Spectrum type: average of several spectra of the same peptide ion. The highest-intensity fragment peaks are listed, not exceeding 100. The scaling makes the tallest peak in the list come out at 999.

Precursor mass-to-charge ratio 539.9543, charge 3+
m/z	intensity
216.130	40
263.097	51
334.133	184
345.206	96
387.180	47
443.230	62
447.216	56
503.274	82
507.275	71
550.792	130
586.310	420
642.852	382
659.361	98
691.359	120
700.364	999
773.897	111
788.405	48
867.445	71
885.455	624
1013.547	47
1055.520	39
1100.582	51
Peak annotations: 345.206 -> y3 +PTK | 503.274 -> y5 +GT | 659.361 -> y7 +GV | 788.405 -> y8 +E | 885.455 -> y9 +P | 443.230 -> y9++ | 1013.547 -> y10 +K | 507.275 -> y10++ | 1100.582 -> y11 +S | 550.792 -> y11++ | 586.310 -> y12++ +A | 642.852 -> y13++ +L | 700.364 -> y14++ +D | 773.897 -> y15++ +F | 334.133 -> b3 +AFD | 447.216 -> b4 +L | 867.445 -> y9-H2O | 691.359 -> y14-H2O++ | 216.130 -> SK internal | 263.097 -> FD internal | 387.180 -> DLAS internal
Peptide call: AFDLASKPEGVGTPTK - very high, 99%
Backbone bonds with an ion: 11 of 15 | Order not shown by the fragments: G10-V11, G12-T13, P14-K16

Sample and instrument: Sample from Zea mays. These are CID spectra.